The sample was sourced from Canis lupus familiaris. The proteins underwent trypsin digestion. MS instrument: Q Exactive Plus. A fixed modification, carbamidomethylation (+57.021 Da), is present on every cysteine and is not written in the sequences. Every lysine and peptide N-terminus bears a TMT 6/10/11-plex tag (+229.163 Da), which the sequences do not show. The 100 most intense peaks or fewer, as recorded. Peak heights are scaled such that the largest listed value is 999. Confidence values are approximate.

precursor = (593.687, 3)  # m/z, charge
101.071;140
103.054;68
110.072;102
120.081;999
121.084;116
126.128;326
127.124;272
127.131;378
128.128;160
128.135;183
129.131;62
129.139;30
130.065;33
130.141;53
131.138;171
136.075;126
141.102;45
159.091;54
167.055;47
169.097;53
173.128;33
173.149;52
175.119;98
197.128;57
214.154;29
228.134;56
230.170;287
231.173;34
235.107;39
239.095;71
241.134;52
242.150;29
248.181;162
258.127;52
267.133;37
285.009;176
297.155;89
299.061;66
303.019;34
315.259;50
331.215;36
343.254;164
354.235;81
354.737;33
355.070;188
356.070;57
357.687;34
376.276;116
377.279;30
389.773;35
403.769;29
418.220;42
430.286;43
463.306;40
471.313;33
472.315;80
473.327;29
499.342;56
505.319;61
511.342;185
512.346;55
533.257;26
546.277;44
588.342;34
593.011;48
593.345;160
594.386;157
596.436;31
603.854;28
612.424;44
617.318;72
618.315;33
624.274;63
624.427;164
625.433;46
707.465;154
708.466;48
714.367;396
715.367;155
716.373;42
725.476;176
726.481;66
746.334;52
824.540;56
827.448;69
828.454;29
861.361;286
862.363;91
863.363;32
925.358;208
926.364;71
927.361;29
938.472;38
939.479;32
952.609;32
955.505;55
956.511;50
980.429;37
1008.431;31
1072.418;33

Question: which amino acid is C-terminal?
Arginine (R).

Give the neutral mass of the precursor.
1778.039 Da. Working: subtract the proton mass 1.00728 from the m/z, then multiply by 3.

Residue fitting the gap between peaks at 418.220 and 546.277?
Here the gap is 128.057, a match for glutamine (Q) with its residue mass of 128.059.

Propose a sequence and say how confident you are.
LPALTVQLPAQWGR, probability 99%

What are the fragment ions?
101.071 immonium Q | 126.128 reporter | 127.124 reporter | 127.131 reporter | 128.128 reporter | 128.135 reporter | 129.131 reporter | 129.139 reporter | 130.141 reporter | 131.138 reporter | 159.091 immonium W | 175.119 y1 | 230.170 tag ion | 231.173 tag ion 13C | 297.155 internal PAQ | 315.259 a1 | 343.254 b1 | 357.687 y6 2+ | 418.220 y3 | 511.342 b3 | 512.346 b3 13C | 546.277 y4 | 596.436 a4 | 617.318 y5 | 618.315 y5 13C | 624.427 b4 | 625.433 b4 13C | 707.465 b5-H2O | 708.466 b5-H2O 13C | 714.367 y6 | 715.367 y6 13C | 716.373 y6 13C2 | 725.476 b5 | 726.481 b5 13C | 824.540 b6 | 827.448 y7 | 828.454 y7 13C | 938.472 y8-NH3 | 939.479 y8-NH3 13C | 952.609 b7 | 955.505 y8 | 956.511 y8 13C

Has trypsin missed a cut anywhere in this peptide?
Zero missed sites.

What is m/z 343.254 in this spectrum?
The ion b1 accounts for m/z 343.254: the first residue (L), charge 1+.

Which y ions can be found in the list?
y1, y3, y4, y5, y6, y7 and y8.